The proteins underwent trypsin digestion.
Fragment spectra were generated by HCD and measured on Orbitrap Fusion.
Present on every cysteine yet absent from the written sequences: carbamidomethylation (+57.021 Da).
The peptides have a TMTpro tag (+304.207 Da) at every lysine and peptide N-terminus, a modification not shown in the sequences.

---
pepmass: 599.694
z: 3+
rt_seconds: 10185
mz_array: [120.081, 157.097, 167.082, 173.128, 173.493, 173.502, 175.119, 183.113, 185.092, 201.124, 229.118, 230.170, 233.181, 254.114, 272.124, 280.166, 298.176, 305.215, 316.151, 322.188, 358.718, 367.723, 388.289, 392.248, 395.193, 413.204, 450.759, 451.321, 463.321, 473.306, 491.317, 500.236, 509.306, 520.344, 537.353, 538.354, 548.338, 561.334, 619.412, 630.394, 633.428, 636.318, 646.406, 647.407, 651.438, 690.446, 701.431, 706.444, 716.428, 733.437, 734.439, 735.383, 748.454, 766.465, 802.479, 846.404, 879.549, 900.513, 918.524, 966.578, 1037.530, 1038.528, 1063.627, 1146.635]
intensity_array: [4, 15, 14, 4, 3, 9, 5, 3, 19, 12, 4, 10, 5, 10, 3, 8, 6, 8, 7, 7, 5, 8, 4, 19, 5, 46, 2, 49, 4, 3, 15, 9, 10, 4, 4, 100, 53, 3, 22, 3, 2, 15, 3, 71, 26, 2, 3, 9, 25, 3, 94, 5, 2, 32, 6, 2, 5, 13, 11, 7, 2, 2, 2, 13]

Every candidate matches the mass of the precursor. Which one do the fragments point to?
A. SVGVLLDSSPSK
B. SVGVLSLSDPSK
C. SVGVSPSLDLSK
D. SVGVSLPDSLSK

Choice C, SVGVSPSLDLSK. Count the b and y ions that match: 6 for A, 6 for B, 14 for C and 10 for D.

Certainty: 99%
Peak assignments:
y1 +K: 451.321
y2 +S: 538.354
y3 +L: 651.438
y4 +D: 766.465
y5 +L: 879.549
y6 +S: 966.578
y7 +P: 1063.627
b1 +S: 392.248
b2 +V: 491.317
b3 +G: 548.338
b4 +V: 647.407
b5 +S: 734.439
b7 +PS: 918.524
b9 +LD: 1146.635
y3-H2O: 633.428
y4-H2O: 748.454
b2-H2O: 473.306
b5-H2O: 716.428
b7-H2O: 900.513
a2: 463.321
a3: 520.344
a4: 619.412
a5: 706.444
int(VG): 157.097
int(SP-H2O): 167.082
int(SL-CO): 173.128
int(SL-H2O): 183.113
int(SP): 185.092
int(SL): 201.124
int(LD): 229.118
int(SPS-H2O): 254.114
int(SPS): 272.124
int(PSL-H2O): 280.166
int(PSL): 298.176
int(SLD): 316.151
int(PSLD): 413.204
whole tag: 305.215